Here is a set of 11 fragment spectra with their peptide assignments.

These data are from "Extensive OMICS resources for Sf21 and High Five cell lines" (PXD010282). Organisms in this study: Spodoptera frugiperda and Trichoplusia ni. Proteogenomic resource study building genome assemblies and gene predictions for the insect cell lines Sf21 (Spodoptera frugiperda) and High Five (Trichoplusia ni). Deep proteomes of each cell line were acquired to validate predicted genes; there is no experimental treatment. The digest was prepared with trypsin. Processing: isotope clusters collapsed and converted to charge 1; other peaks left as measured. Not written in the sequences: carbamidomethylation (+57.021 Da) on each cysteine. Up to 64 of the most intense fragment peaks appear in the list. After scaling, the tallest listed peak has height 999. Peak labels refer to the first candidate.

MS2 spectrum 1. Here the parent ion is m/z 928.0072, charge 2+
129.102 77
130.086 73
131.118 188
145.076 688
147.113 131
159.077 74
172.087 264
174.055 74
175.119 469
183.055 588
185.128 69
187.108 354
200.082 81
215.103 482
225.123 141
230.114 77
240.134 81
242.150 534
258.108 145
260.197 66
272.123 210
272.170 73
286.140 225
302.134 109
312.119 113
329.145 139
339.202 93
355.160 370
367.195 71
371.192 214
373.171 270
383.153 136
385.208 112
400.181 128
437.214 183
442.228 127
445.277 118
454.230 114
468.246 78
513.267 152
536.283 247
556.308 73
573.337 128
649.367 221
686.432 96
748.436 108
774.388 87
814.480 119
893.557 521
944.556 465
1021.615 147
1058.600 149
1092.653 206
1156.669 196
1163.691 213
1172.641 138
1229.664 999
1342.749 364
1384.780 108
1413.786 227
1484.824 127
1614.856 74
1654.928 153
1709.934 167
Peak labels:
y(1)+ +R 175.119
y(3)+ +FD 437.214
y(4)+ +V 536.283
y(5)+ +I 649.367
y(6)+ +V 748.436
y(8)+ +PV 944.556
y(9)+ +N 1058.600
y(10)+ +N 1172.641
y(11)+ +G 1229.664
y(12)+ +I 1342.749
y(13)+ +A 1413.786
y(14)+ +A 1484.824
b(2)+ +LQ 242.150
b(3)+ +E 371.192
b(4)+ +A 442.228
b(5)+ +A 513.267
b(2)-NH3+ 225.123
int. EAA 272.123
int. QEA 329.145
int. EAAI 385.208
int. QEAA 400.181
Putative peptide: LQEAAIGNNPVVIVFDR (prob. 99%)
Precursor error: -0.1 ppm

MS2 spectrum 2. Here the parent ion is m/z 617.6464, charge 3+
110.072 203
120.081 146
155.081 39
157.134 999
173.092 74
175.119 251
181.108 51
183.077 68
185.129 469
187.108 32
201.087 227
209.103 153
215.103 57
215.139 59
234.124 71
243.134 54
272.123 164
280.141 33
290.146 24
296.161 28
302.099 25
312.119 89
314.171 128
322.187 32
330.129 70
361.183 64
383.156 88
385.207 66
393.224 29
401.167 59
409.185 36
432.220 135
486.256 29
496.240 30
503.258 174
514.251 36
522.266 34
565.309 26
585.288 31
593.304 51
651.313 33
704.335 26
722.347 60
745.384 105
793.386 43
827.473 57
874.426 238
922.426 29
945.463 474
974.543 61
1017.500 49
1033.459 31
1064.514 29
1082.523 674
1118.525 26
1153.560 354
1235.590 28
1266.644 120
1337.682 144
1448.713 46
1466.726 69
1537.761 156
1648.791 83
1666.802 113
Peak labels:
y(1)+ +R 175.119
y(2)+ +D 290.146
y(3)+ +A 361.183
y(4)+ +A 432.220
y(5)+ +A 503.258
y(7)+ +EL 745.384
y(8)+ +E 874.426
y(9)+ +A 945.463
y(10)+ +H 1082.523
y(11)+ +A 1153.560
y(12)+ +L 1266.644
y(13)+ +A 1337.682
y(14)+ +E 1466.726
y(15)+ +A 1537.761
y(16)+ +E 1666.802
b(2)+ +AL 185.129
b(3)+ +E 314.171
b(4)+ +A 385.207
b(5)+ +E 514.251
b(6)+ +A 585.288
b(12)+ 1235.590
y(10)-H2O+ 1064.514
y(14)-H2O+ 1448.713
y(16)-H2O+ 1648.791
b(3)-H2O+ 296.161
b(5)-H2O+ 496.240
a(2)+ 157.134
a(5)+ 486.256
int. EA-CO 173.092
int. AH-CO 181.108
int. EA-H2O 183.077
int. EA 201.087
int. AH 209.103
int. LE-CO 215.139
int. LE 243.134
int. AEA 272.123
int. AHA 280.141
int. EAE-H2O 312.119
int. LAH 322.187
int. EAE 330.129
int. ALAH 393.224
int. EAEA 401.167
int. AHAE 409.185
imm(H) 110.072
Putative peptide: ALEAEALAHAEELAAADR (prob. 99%)
Precursor error: +0.2 ppm

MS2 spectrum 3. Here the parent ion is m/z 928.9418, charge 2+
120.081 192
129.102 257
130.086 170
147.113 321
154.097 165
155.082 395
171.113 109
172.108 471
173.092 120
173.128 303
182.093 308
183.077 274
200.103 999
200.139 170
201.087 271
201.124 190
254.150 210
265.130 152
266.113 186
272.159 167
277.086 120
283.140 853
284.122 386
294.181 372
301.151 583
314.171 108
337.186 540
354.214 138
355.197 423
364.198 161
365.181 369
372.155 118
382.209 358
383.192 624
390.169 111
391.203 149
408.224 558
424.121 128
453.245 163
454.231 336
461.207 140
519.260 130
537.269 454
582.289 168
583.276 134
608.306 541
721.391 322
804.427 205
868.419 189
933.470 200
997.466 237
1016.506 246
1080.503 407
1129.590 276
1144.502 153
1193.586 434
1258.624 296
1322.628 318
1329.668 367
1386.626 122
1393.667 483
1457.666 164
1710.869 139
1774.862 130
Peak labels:
y(1)+ +K 147.113
y(2)+ +F 294.181
y(3)+ +N 408.224
y(4)+ +E 537.269
y(5)+ +A 608.306
y(6)+ +L 721.391
y(7)+ +M(ox) 868.419
y(8)+ +E 997.466
y(9)+ +M(ox) 1144.502
y(11)+ +EL 1386.626
y(12)+ +A 1457.666
b(2)+ +QA 200.103
b(3)+ +T 301.151
y(1)-H2O+ 129.102
y(1)-NH3+ 130.086
y(4)-H2O+ 519.260
y(7)-CH4SO+ 804.427
y(8)-CH4SO+ 933.470
y(9)-CH4SO+ 1080.503
y(10)-CH4SO+ 1193.586
y(11)-CH4SO+ 1322.628
y(12)-CH4SO+ 1393.667
b(2)-H2O+ 182.093
b(2)-NH3+ 183.077
b(3)-H2O+ 283.140
b(3)-NH3+ 284.122
b(4)-H2O+ 382.209
b(4)-NH3+ 383.192
b(5)-H2O+ 453.245
b(5)-NH3+ 454.231
b(6)-H2O+ 582.289
b(6)-NH3+ 583.276
a(2)+ 172.108
int. AT-H2O 155.082
int. VA 171.113
int. AT 173.092
int. TV-CO 173.128
int. AE 201.087
int. TV 201.124
int. ATV-H2O 254.150
int. ATV 272.159
int. M(ox)E 277.086
int. AEL 314.171
int. ELM(ox) 390.169
int. M(ox)EM(ox) 424.121
int. AELM(ox) 461.207
imm(F) 120.081
Putative peptide: QATVAELM(ox)EM(ox)LAENFK (prob. 99%)
Precursor error: -0.3 ppm | Species: Spodoptera frugiperda

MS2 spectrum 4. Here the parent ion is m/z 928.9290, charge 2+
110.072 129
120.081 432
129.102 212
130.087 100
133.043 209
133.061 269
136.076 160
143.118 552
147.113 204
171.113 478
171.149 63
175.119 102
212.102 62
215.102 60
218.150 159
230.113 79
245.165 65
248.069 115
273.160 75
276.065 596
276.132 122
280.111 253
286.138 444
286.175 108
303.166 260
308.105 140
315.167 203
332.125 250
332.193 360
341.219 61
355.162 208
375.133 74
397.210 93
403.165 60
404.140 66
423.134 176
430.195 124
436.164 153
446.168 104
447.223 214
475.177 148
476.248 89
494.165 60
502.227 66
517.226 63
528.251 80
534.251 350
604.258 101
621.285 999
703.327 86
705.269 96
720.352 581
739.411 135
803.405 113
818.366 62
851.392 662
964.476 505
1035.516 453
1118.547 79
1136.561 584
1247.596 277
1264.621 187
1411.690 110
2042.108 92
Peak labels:
y(1)+ +K 147.113
y(2)+ +A 218.150
y(3)+ +N 332.193
y(4)+ +D 447.223
y(5)+ +S 534.251
y(6)+ +S 621.285
y(7)+ +V 720.352
y(8)+ +M 851.392
y(9)+ +L 964.476
y(10)+ +A 1035.516
y(11)+ +T 1136.561
y(12)+ +Q 1264.621
y(13)+ +F 1411.690
b(2)+ +AV 171.113
b(3)+ +D 286.138
b(4)+ +C 446.168
y(1)-H2O+ 129.102
y(1)-NH3+ 130.087
y(3)-NH3+ 315.167
y(4)-NH3+ 430.195
y(5)-NH3+ 517.226
y(6)-NH3+ 604.258
y(7)-NH3+ 703.327
y(11)-H2O+ 1118.547
y(12)-NH3+ 1247.596
a(2)+ 143.118
int. QT-H2O 212.102
int. VD 215.102
int. QT 230.113
int. DC-CO 248.069
int. DC 276.065
int. FQ 276.132
int. CF-CO 280.111
int. TAL 286.175
int. CF 308.105
int. VDC 375.133
int. SSDN 404.140
int. DCF 423.134
int. CFQ 436.164
imm(F) 120.081
imm(C(cam)) 133.043
Putative peptide: AVDCFQTALMVSSDNAK (prob. 99%)
Precursor error: -0.5 ppm | Species: Spodoptera frugiperda

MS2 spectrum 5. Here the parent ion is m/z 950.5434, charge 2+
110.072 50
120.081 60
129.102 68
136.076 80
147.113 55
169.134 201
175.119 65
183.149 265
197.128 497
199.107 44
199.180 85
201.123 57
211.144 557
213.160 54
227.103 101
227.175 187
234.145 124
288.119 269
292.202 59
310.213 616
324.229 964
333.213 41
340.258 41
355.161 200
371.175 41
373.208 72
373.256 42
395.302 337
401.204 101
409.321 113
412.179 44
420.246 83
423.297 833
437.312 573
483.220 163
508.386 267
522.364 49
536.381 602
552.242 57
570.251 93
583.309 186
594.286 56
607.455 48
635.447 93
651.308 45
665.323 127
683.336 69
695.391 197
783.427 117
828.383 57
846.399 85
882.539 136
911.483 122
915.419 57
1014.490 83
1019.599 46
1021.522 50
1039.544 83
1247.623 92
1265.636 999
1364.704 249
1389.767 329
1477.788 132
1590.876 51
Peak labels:
y(1)+ +K 147.113
y(2)+ +S 234.145
y(3)+ +V 333.213
y(4)+ +S 420.246
y(5)+ +Y 583.309
y(7)+ +SI 783.427
y(9)+ +GA 911.483
y(10)+ +Q 1039.544
y(12)+ +PE 1265.636
y(13)+ +V 1364.704
y(14)+ +I 1477.788
y(15)+ +I 1590.876
b(2)+ +VP 197.128
b(3)+ +I 310.213
b(4)+ +I 423.297
b(5)+ +I 536.381
b(6)+ +V 635.447
y(1)-H2O+ 129.102
y(10)-H2O+ 1021.522
y(12)-H2O+ 1247.623
b(3)-H2O+ 292.202
a(2)+ 169.134
a(4)+ 395.302
a(5)+ 508.386
a(6)+ 607.455
int. PI-CO 183.149
int. PE-CO 199.107
int. II-CO 199.180
int. SI 201.123
int. PI 211.144
int. IV 213.160
int. PE 227.103
int. II 227.175
int. PII 324.229
int. III 340.258
int. PEQ 355.161
int. PEQG 412.179
int. PIII 437.312
int. PEQGA 483.220
int. PEQGAS 570.251
imm(Y) 136.076
Putative peptide: VPIIIVPEQGASIYSVSK (prob. 99%)
Precursor error: +0.3 ppm

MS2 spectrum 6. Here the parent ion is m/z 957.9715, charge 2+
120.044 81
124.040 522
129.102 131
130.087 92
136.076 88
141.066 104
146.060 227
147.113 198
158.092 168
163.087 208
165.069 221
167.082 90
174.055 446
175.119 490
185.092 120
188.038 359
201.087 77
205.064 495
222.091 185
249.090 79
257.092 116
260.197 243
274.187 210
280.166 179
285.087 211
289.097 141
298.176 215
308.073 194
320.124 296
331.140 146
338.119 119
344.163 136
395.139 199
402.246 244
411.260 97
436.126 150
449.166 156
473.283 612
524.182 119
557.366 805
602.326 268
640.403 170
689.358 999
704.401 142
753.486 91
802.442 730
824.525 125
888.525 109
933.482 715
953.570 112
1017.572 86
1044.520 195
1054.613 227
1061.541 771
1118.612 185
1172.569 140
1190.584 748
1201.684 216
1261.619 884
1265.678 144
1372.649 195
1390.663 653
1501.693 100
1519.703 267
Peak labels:
y(1)+ +K 147.113
y(2)+ +L 260.197
y(5)+ +PSL 557.366
y(6)+ +M(ox) 704.401
y(8)+ +AL 888.525
y(9)+ +E 1017.572
y(10)+ +T 1118.612
y(11)+ +F 1265.678
y(1)-H2O+ 129.102
y(1)-NH3+ 130.087
y(6)-CH4SO+ 640.403
y(7)-CH4SO+ 753.486
y(8)-CH4SO+ 824.525
y(9)-CH4SO+ 953.570
y(10)-CH4SO+ 1054.613
y(11)-CH4SO+ 1201.684
b(3)-CH4SO+ 298.176
b(3)-H2O+ 344.163
Putative peptide: LTM(ox)CQFTEALM(ox)PSLLK (prob. 90%)
Precursor error: -0.9 ppm

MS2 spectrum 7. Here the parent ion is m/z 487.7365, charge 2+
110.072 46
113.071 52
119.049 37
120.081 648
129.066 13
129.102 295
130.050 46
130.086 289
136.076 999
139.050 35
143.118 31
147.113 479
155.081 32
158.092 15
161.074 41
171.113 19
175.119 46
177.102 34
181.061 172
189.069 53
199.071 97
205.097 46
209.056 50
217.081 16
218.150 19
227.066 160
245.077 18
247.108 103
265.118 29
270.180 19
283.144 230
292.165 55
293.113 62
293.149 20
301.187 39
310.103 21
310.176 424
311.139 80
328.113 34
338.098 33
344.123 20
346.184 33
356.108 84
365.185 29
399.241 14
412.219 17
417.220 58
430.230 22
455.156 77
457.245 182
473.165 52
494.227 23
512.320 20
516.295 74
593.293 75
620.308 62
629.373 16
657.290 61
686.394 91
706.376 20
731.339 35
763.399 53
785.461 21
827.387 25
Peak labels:
y(1)+ +K 147.113
y(2)+ +A 218.150
y(3)+ +M(ox) 365.185
y(4)+ +E 494.227
y(5)+ +Y 657.290
b(2)+ +FG 205.097
y(1)-H2O+ 129.102
y(1)-NH3+ 130.086
y(3)-CH4SO+ 301.187
y(4)-CH4SO+ 430.230
y(5)-CH4SO+ 593.293
y(6)-CH4SO+ 706.376
y(7)-CH4SO+ 763.399
a(2)+ 177.102
int. GI-CO 143.118
int. GI 171.113
int. YE-CO 265.118
int. YE 293.113
imm(F) 120.081
imm(Y) 136.076
Putative peptide: FGIYEM(ox)AK (prob. 99%)
Precursor error: +0.6 ppm

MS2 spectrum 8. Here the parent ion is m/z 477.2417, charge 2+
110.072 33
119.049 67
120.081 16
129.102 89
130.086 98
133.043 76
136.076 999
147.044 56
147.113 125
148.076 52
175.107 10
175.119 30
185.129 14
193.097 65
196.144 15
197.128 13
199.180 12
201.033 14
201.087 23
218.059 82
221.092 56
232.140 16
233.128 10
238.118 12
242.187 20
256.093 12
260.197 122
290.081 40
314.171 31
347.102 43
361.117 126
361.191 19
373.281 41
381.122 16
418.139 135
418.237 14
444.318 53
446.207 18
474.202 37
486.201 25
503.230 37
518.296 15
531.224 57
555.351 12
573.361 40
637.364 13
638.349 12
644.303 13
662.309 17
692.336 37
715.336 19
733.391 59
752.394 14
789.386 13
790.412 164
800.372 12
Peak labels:
y(1)+ +K 147.113
y(2)+ +L 260.197
y(3)+ +I 373.281
y(4)+ +A 444.318
y(5)+ +E 573.361
y(6)+ +C 733.391
y(7)+ +G 790.412
b(2)+ +YG 221.092
b(3)+ +C 381.122
y(1)-H2O+ 129.102
y(1)-NH3+ 130.086
y(2)-H2O+ 242.187
y(5)-H2O+ 555.351
a(2)+ 193.097
int. AI 185.129
int. EA 201.087
int. GC 218.059
int. CE 290.081
int. EAI 314.171
int. GCE 347.102
int. CEA 361.117
int. GCEA 418.139
int. CEAI 474.202
imm(C(cam)) 133.043
imm(Y) 136.076
Putative peptide: YGCEAILK (prob. 99%)
Precursor error: +0.0 ppm

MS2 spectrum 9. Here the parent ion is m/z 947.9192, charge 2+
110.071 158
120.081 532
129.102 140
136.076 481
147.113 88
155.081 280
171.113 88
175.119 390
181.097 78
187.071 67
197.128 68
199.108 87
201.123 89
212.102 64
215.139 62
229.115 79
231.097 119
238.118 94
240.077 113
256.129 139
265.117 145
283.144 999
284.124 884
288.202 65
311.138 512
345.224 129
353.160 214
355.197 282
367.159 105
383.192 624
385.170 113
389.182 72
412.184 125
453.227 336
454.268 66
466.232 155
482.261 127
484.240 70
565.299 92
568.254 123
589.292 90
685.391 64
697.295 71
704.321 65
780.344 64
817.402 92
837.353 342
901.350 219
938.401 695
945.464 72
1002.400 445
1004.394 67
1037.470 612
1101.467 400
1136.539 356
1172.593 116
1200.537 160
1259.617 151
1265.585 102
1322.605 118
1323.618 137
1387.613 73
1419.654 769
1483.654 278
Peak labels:
y(1)+ +R 175.119
y(3)+ +FM 453.227
y(4)+ +D 568.254
y(5)+ +E 697.295
y(7)+ +GM(ox) 901.350
y(8)+ +T 1002.400
y(9)+ +V 1101.467
y(10)+ +V 1200.537
y(13)+ +PGE 1483.654
b(2)+ +FY 311.138
b(3)+ +T 412.184
y(7)-CH4SO+ 837.353
y(8)-CH4SO+ 938.401
y(9)-CH4SO+ 1037.470
y(10)-CH4SO+ 1136.539
y(11)-CH4SO+ 1265.585
y(12)-CH4SO+ 1322.605
y(13)-CH4SO+ 1419.654
a(2)+ 283.144
int. TPG-H2O 238.118
int. TPG 256.129
int. PGE 284.124
int. PGEV 383.192
int. TPGE 385.170
int. PGEVV 482.261
imm(F) 120.081
imm(Y) 136.076
y(12)-CH4SO+ isotope 1323.618
Putative peptide: FYTPGEVVTGM(ox)EDFMR (prob. 99%)
Precursor error: -2.0 ppm | Species: Spodoptera frugiperda

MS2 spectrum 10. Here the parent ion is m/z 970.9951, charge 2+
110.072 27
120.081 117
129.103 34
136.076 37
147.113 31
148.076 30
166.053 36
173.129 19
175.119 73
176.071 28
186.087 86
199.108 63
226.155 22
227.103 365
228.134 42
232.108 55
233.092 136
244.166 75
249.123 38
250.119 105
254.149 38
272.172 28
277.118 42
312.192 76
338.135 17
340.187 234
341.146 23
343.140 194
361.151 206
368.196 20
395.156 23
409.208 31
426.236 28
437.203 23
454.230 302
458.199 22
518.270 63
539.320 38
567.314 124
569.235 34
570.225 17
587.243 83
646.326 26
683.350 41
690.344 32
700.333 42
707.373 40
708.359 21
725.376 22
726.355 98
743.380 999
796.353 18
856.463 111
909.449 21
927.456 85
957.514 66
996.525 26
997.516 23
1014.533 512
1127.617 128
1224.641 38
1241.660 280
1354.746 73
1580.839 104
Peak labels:
y(1)+ +K 147.113
y(5)+ 700.333
y(7)+ +IN 927.456
y(13)+ 1580.839
b(3)+ +VM(ox)N 361.151
b(9)+ 1014.533
b(10)+ +I 1127.617
b(11)+ +N 1241.660
y(1)-H2O+ 129.103
y(7)-H2O+ 909.449
b(3)-H2O+ 343.140
imm(Y) 136.076
Putative peptide: VM(ox)NVRAQQAINM(ox)SYRK (prob. 85%)
Precursor error: +1.9 ppm | Species: Trichoplusia ni

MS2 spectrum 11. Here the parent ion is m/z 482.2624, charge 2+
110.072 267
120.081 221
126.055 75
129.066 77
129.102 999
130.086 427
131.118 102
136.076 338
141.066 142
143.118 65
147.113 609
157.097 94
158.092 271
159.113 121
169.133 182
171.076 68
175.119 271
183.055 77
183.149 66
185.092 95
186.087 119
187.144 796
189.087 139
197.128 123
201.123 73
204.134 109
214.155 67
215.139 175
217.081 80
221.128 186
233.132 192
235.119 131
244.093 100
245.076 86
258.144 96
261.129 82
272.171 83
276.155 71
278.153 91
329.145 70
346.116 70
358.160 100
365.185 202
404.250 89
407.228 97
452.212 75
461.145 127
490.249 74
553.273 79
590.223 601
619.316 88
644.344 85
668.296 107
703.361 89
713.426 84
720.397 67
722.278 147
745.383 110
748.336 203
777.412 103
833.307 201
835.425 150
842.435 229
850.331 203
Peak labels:
y(1)+ +K 147.113
y(2)+ +M 278.153
y(3)+ +S 365.185
y(6)+ +ELL 720.397
y(7)+ +D 835.425
y(1)-H2O+ 129.102
y(1)-NH3+ 130.086
y(2)-NH3+ 261.129
y(6)-NH3+ 703.361
b(4)-NH3++ 235.119
Putative peptide: KDELLSMK (prob. 95%)
Precursor error: -0.4 ppm